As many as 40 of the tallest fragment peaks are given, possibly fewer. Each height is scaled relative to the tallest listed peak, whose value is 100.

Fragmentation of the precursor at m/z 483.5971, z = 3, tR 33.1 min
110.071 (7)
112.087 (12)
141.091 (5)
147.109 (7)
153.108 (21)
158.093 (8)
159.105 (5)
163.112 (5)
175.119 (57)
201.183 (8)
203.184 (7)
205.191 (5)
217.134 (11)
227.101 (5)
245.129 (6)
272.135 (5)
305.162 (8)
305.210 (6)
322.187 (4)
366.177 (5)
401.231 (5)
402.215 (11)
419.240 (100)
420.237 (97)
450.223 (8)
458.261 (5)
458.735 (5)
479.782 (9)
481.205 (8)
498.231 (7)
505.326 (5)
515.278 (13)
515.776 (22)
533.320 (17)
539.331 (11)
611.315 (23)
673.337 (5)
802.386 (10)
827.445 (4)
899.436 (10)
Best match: (itraq8)-DLPERDPFR
Estimated confidence: 99%
Modified residues: an iTRAQ 8-plex tag on the N-terminus | Monoisotopic mass: 1447.7726 Da | Error: -2.2 ppm | Bonds covered: 6 of 8 | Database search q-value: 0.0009 | Source protein: U3 small nucleolar ribonucleoprotein protein IMP3 (IMP3, A0A452DS71) | Protein positions: 64-72 | Species: Capra hircus | Measured neutral mass: 1447.769 Da
Fragment matches: 112.087 is R-NH3 immonium | 158.093 is y1-NH3 | 175.119 is y1 | 217.134 is internal PF-CO | 227.101 is internal PE | 245.129 is internal PF | 272.135 is internal RD | 305.162 is y2-NH3 | 322.187 is y2 | 401.231 is y3-H2O | 402.215 is y3-NH3 | 419.240 is y3 | 420.237 is b1 | 450.223 is y7-NH3++ | 458.261 is b5++ | 458.735 is y7++ | 498.231 is internal PERD | 505.326 is a2 | 515.278 is y8++ | 515.776 is b6++ | 533.320 is b2 | 673.337 is y5-NH3 | 802.386 is y6-NH3 | 899.436 is y7-NH3

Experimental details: Sample organism: Capra hircus. Experimental condition: strain: Anhui white goat; material: ovary; itraq mix: prepubertal and pubertal ovaries. Proteins were digested with trypsin. What were the spectra measured on? Q Exactive HF.